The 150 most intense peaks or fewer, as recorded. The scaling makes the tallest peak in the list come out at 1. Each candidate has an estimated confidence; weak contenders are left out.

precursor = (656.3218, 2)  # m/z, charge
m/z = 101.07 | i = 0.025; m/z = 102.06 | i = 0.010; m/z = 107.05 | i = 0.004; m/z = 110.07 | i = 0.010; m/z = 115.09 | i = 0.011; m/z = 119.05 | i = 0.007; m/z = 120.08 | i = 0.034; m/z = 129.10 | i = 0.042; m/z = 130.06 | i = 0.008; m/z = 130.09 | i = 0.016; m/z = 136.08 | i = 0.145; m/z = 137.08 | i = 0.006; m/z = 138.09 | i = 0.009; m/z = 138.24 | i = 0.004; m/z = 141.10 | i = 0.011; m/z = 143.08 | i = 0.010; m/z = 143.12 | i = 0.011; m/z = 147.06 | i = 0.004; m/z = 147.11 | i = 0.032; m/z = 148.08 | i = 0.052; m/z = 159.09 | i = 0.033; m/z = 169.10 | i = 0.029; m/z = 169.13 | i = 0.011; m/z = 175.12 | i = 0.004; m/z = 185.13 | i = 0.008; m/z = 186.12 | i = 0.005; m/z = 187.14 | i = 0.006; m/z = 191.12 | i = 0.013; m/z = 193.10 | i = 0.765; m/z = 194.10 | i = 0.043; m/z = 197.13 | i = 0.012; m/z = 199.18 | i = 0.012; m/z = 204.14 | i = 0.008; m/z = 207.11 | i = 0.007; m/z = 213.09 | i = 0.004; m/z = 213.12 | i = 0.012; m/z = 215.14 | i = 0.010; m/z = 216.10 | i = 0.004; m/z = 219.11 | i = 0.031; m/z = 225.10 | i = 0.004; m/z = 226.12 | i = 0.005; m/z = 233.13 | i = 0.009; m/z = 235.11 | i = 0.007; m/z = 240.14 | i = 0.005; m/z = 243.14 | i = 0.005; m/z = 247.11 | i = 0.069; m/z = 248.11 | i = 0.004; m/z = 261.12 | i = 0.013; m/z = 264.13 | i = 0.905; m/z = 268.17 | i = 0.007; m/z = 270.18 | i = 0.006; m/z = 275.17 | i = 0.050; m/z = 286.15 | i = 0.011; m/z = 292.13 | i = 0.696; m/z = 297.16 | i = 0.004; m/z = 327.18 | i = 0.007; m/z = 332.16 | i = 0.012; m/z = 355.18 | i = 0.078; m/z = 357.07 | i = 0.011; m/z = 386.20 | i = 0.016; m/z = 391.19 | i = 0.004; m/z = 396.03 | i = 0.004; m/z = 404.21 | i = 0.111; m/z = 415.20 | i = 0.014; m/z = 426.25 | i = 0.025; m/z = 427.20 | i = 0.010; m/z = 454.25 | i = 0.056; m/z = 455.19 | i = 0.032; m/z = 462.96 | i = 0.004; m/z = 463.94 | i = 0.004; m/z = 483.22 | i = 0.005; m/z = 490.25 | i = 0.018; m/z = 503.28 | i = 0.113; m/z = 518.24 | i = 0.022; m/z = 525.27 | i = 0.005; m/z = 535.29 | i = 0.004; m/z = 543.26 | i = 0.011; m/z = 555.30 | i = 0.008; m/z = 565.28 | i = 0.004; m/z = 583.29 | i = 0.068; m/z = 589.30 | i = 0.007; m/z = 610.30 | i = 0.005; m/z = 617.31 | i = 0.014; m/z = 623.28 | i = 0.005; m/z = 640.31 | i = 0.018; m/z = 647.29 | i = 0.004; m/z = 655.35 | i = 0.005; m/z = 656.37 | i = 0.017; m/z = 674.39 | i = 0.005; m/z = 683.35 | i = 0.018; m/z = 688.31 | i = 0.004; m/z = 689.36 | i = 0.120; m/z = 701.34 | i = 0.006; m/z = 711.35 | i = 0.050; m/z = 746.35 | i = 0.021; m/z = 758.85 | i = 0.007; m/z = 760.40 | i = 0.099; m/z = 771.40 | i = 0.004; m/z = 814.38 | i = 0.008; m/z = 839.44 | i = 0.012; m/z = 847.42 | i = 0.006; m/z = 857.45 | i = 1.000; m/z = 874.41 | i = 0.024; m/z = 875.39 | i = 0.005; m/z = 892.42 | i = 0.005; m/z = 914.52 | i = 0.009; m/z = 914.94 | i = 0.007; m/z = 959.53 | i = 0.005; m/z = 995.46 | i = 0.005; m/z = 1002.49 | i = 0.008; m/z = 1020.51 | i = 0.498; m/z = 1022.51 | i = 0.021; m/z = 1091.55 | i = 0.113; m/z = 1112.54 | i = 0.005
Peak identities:
  147.11 y1
  275.17 y3
  404.21 y4
  503.28 y5
  689.36 y6
  760.40 y7
  857.45 y8
  1020.51 y9
  1091.55 y10
  292.13 b2
  455.19 b3
  129.10 y1-H2O
  130.09 y1-NH3
  386.20 y4-H2O
  839.44 y8-H2O
  193.10 a1
  264.13 a2
  427.20 a3
  141.10 internal PA-CO
  169.10 internal PA
  207.11 internal AY-CO
  233.13 internal YP-CO
  235.11 internal AY
  261.12 internal YP
  286.15 internal WV
  332.16 internal AYP
  355.18 internal PAW
  415.20 internal WVE
  454.25 internal PAWV
  518.24 internal YPAW
  583.29 internal PAWVE
  640.31 internal PAWVEG
  102.06 imm(E)
  136.08 imm(Y)
  159.09 imm(W)
  137.08 imm(Y) isotope
  194.10 a1 isotope
Call: (+57.02)-YAYPAWVEGAK
Certainty: strong, 85%
PTMs: carbamidomethylation on the N-terminus
Formula: C63H86N14O17
Matched intensity: 86%
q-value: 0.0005

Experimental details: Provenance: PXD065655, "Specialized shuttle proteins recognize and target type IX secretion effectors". Derived from Flavobacterium johnsoniae. The sample: strain: CJ1827 (streptomycin-resistant derivative of ATCC 17061); material: cell lysate; medium: Casitone Yeast Extract (CYE); extract: anti-GFP co-immunoprecipitation after DSSO cross-linking. The proteins had been digested by trypsin. Instrument for these spectra: Q Exactive Plus. These are deconvoluted peaks, so an ion of higher charge, the precursor included, can appear at its 1+ m/z.